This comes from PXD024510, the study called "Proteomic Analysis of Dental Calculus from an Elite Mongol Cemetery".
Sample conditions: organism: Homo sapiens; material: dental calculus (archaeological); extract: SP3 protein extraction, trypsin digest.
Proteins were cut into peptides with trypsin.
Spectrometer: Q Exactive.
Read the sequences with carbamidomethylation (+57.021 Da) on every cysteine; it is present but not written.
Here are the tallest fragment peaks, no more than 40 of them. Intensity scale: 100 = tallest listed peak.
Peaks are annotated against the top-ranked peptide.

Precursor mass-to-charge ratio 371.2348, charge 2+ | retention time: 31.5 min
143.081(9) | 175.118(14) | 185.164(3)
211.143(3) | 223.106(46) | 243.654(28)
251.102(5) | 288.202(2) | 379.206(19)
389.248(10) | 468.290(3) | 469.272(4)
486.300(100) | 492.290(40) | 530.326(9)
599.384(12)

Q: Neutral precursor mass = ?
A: The expression (m/z − 1.00728) × 2 evaluates to 740.455 Da.

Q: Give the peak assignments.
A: 175.118 -> y1 +R, 288.202 -> y2 +L, 389.248 -> y3 +T, 486.300 -> y4 +P, 243.654 -> y4^2, 599.384 -> y5 +L, 143.081 -> b2 +AA, 468.290 -> y4-H2O, 469.272 -> y4-NH3, 211.143 -> internal LP

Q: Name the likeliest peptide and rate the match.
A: AALPTLR
Confidence in the match: 98%